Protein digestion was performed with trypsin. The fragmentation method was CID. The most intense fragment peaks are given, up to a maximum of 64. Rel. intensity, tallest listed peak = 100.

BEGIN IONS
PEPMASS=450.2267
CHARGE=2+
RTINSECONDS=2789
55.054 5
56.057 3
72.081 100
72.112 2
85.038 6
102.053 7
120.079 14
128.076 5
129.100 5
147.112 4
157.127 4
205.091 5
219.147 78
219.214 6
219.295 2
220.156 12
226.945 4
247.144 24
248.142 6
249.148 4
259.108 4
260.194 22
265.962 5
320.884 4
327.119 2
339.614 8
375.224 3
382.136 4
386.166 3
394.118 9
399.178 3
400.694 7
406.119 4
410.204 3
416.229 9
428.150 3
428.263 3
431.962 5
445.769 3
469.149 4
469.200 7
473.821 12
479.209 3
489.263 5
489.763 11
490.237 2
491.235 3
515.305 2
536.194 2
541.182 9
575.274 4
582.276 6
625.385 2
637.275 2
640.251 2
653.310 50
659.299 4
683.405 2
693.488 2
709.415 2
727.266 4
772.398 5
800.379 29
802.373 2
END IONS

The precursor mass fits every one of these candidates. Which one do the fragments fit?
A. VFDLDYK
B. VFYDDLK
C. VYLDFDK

VFYDDLK, labeled B.

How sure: secure
Identified fragments: 72.08: Imm-V, 120.08: Imm-F, 147.11: y1, 219.15: a2, 247.14: b2, 260.19: y2, 375.22: y3, 400.69: y6 2+, 410.20: b3, 640.25: b5, 653.31: y5, 800.38: y6